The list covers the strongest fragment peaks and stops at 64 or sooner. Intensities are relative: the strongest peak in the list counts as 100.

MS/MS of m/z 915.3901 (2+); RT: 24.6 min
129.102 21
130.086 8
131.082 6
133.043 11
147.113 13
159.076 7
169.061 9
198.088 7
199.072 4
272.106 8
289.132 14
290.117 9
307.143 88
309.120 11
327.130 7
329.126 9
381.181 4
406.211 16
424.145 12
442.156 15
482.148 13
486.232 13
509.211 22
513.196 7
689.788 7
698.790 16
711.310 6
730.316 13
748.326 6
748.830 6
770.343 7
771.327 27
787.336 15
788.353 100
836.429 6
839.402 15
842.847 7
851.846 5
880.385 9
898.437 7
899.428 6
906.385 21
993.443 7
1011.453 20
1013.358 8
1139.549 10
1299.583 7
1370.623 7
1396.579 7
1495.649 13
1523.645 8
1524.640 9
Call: EGGTDAC(cam)KGDSGGPLVC(cam)K with a sodium ion in place of a proton (+21.982 Da); the site is not settled
Conf.: tentative
Neutral mass: 1828.766 Da
Ions assigned:
129.102 21 y1-H2O
130.086 8 y1-NH3
131.082 6 unassigned
133.043 11 immonium C(cam)
147.113 13 y1
159.076 7 a2
169.061 9 b2-H2O
198.088 7 unassigned
199.072 4 unassigned
272.106 8 unassigned
289.132 14 y2-H2O
290.117 9 y2-NH3
307.143 88 y2
309.120 11 unassigned
327.130 7 b4-H2O
329.126 9 unassigned
381.181 4 unassigned
406.211 16 y3
424.145 12 unassigned
442.156 15 b5-H2O
482.148 13 unassigned
486.232 13 unassigned
509.211 22 unassigned
513.196 7 b6-H2O
689.788 7 unassigned
698.790 16 unassigned
711.310 6 unassigned
730.316 13 unassigned
748.326 6 unassigned
748.830 6 unassigned
770.343 7 unassigned
771.327 27 unassigned
787.336 15 unassigned
788.353 100 unassigned
836.429 6 unassigned
839.402 15 unassigned
842.847 7 unassigned
851.846 5 unassigned
880.385 9 unassigned
898.437 7 unassigned
899.428 6 unassigned
906.385 21 prec-H2O 2+
993.443 7 y10-H2O
1011.453 20 y10
1013.358 8 b10
1139.549 10 y11
1299.583 7 y12
1370.623 7 y13
1396.579 7 unassigned
1495.649 13 a16
1523.645 8 b16
1524.640 9 b16 13C

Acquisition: organism=Mus musculus. Experimental condition: strain: CD1; material: plasma; extract: heparin-bound fraction; health: normal pancreas. The protease here was trypsin. Spectra were acquired on Q Exactive.